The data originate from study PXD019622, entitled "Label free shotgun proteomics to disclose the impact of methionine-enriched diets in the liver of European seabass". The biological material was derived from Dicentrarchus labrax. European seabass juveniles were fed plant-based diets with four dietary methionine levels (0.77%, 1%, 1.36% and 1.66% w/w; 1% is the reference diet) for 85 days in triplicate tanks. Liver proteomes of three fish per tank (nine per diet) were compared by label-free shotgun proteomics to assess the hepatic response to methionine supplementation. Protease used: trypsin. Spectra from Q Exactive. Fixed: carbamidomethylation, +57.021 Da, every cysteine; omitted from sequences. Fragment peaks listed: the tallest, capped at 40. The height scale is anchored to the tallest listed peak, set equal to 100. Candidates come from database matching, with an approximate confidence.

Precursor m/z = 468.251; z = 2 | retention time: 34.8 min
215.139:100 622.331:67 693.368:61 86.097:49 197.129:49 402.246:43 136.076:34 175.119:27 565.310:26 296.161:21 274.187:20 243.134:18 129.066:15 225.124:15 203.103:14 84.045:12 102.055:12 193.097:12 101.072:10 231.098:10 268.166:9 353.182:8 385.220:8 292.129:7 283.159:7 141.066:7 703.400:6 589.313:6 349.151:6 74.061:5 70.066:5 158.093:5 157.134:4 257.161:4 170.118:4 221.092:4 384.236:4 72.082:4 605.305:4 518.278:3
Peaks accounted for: a2 215.139, y5 622.331, y6 693.368, Imm-L/I 86.097, y3 402.246, Imm-Y 136.076, y1 175.119, y4 565.310, b3-H2O 296.161, y2 274.187, b2 243.134, int. AG 129.066, b2-H2O 225.124, Imm-E-H2O 84.045, a1 102.055, int. GY-CO 193.097, Imm-Q 101.072, b4-H2O 353.182, y3-NH3 385.220, int. YQ 292.129, y4²⁺ 283.159, int. GYQ 349.151, y1-NH3 158.093, y2-NH3 257.161, int. GY 221.092, y3-H2O 384.236, Imm-V 72.082, y5-NH3 605.305
Suggested sequence: ELAGYQVR (99%)
Mods: none | Elemental formula: C41H66N12O13 | Theoretical neutral mass: 934.4872 Da | Backbone bonds with an ion: 6 of 7 | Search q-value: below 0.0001 | Species: Dicentrarchus labrax